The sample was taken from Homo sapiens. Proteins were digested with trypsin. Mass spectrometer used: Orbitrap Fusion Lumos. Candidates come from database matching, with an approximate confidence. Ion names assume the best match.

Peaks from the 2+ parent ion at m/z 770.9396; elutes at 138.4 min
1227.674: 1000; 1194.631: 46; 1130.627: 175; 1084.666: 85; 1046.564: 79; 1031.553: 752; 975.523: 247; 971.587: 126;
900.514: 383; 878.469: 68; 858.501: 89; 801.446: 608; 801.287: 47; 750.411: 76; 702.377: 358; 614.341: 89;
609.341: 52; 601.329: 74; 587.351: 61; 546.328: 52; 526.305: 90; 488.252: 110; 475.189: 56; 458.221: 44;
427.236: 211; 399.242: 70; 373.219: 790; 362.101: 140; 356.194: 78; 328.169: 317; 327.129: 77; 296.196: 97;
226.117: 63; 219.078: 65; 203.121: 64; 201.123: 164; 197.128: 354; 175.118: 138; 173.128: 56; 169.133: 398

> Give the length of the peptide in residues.
Peptide length = 14 residues.

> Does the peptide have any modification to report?
No, none to report.

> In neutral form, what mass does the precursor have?
That works out to 1539.865 Da: (m/z − 1.00728) × 2.

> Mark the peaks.
ion	m/z
int(PV-CO)	169.133
a2	173.128
y1	175.118
int(PV)	197.128
b2	201.123
b3-H2O	296.196
int(PVM)	328.169
y3-NH3	356.194
y3	373.219
int(PVMV)	427.236
int(PVMVV)	526.305
y5	601.329
y11++	614.341
y6	702.377
y7	801.446
y8	900.514
y9	1031.553
y10	1130.627
y11	1227.674

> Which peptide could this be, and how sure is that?
LSIPVMVVTLDPTR (99%)
Apparently also in the isolation window: DMDLVEVNEAFAPQYLAVER [z=3] - b3 362.101, y5 587.351, y6 750.411, y7 878.469, y8 975.523, y9 1046.564